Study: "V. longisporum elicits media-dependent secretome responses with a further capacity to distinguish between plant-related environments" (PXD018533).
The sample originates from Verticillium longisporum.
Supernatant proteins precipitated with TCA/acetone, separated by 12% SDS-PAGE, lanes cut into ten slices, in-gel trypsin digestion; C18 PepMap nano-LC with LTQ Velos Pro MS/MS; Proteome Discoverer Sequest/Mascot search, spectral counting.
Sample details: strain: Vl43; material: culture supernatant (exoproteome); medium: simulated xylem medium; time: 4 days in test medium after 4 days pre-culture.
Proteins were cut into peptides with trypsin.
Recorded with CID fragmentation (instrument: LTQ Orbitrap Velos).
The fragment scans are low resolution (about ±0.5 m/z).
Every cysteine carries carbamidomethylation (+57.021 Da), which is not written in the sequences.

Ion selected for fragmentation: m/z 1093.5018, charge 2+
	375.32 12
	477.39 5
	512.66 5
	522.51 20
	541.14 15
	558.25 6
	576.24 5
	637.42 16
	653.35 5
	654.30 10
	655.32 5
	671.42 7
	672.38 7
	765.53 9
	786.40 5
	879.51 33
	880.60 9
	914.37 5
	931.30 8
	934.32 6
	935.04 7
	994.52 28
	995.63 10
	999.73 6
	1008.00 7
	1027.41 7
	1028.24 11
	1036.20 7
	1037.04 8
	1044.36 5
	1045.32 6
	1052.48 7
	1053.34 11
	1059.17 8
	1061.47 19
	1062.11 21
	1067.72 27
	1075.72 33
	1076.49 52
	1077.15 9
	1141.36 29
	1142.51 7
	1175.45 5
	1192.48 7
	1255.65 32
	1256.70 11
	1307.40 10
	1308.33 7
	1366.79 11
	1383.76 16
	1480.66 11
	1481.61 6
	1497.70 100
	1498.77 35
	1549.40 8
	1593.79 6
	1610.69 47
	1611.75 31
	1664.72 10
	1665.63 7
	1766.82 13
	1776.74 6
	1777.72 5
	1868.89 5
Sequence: NGM(+15.99)TGVINQNFDNQDFSLR [0.99]
PTMs: oxidation on M3; Monoisotopic mass: 2184.9858 Da; Explained intensity: 57%; Cleavages seen: 13 of 18; Observed mass: 2184.989 Da
Interpreted peaks: 375.32 is y3 | 477.39 is b5 | 522.51 is y4 | 558.25 is b6-18 | 576.24 is b6 | 637.42 is y5 | 671.42 is b7-18 | 765.53 is y6 | 786.40 is b8-17 | 879.51 is y7 | 880.60 is y7+i | 914.37 is b9-17 | 994.52 is y8 | 995.63 is y8+i | 1008.00 is y17^2 | 1175.45 is b11-17 | 1192.48 is b11 | 1255.65 is y10 | 1256.70 is y10+i | 1383.76 is y11 | 1480.66 is y12-17 | 1481.61 is y12-17+i | 1497.70 is y12 | 1498.77 is y12+i | 1593.79 is y13-17 | 1610.69 is y13 | 1611.75 is y13+i | 1664.72 is b15 | 1665.63 is b15+i | 1766.82 is y15